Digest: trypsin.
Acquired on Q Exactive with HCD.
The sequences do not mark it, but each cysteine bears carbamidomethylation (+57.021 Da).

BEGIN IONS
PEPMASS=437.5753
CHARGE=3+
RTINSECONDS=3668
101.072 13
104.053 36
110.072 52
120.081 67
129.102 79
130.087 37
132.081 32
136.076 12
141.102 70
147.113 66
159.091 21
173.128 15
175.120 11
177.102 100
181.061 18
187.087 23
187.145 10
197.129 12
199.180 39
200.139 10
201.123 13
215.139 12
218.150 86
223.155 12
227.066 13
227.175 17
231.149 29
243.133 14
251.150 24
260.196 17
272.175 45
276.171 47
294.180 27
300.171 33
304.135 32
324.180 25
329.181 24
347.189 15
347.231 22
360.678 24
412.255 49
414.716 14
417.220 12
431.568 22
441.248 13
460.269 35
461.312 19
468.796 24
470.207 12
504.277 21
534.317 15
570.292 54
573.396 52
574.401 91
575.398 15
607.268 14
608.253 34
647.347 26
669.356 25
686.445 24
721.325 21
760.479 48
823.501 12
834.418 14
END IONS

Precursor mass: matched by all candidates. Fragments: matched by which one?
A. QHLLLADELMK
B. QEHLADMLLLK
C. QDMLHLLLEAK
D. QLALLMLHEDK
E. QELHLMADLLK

Choice C, QDMLHLLLEAK. How many b and y ions match? 1 for A, 3 for B, 9 for C, 1 for D and 3 for E.

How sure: near certain
Fragment matches:
147.113	y1
218.150	y2
347.189	y3
460.269	y4
686.445	y6
823.501	y7
412.255	y7(2+)
468.796	y8(2+)
534.317	y9(2+)
129.102	y1-H2O
130.087	y1-NH3
200.139	y2-H2O
201.123	y2-NH3
329.181	y3-H2O
227.066	b2-NH3
470.207	b4-H2O
607.268	b5-H2O
608.253	b5-NH3
304.135	b5-H2O(2+)
721.325	b6-NH3
360.678	b6-H2O(2+)
834.418	b7-NH3
417.220	b7-H2O(2+)
101.072	a1
431.568	precursor-H2O(3+)
104.053	immonium M
110.072	immonium H